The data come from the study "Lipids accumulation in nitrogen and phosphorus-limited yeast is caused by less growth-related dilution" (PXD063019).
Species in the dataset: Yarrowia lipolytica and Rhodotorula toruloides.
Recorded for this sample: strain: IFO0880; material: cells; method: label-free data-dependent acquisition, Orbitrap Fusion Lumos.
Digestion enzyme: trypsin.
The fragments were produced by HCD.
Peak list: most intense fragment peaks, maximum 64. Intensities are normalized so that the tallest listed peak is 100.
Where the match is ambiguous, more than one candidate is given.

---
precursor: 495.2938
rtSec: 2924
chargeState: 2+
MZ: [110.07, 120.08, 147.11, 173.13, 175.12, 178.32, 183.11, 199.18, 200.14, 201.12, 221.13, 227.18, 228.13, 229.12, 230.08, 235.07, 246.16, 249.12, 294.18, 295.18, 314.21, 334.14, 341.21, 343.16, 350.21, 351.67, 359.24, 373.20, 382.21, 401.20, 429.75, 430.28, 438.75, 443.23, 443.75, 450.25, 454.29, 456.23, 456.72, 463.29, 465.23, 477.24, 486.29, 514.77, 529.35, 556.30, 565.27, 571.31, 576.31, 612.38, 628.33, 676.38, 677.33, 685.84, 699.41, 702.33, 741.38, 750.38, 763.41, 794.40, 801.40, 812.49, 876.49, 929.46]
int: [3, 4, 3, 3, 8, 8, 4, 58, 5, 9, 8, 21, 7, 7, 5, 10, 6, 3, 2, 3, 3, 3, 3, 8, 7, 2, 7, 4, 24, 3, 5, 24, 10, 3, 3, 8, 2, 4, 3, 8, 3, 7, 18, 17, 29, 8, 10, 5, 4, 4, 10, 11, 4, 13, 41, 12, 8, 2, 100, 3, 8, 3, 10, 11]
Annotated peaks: y1 = 175.12; y2 = 246.16; y3 = 359.24; y4 = 430.28; y5 = 529.35; y6 = 676.38; y7 = 763.41; y7²⁺ = 382.21; y8 = 876.49; y8²⁺ = 438.75; b2 = 227.18; b3 = 314.21; y6-CH4SO = 612.38; y7-CH4SO = 699.41; y7-CH4SO²⁺ = 350.21; y7-H2O²⁺ = 373.20; y8-CH4SO = 812.49; y8-H2O²⁺ = 429.75; b4-H2O = 443.23; a2 = 199.18; precursor-CH4SO²⁺ = 463.29; precursor-H2O²⁺ = 486.29; internal LS-CO = 173.13; internal LS-H2O = 183.11; internal LS = 201.12; internal SM[Oxidation] = 235.07; internal SM[Oxidation]V = 334.14
Shortlist:
  LLSM[Oxidation]VALAR (very strong)
Chemical formula: C43H80N12O12S; Theoretical neutral mass: 988.5739 Da; Cleavages seen: 8 of 8; Order not shown by the fragments: none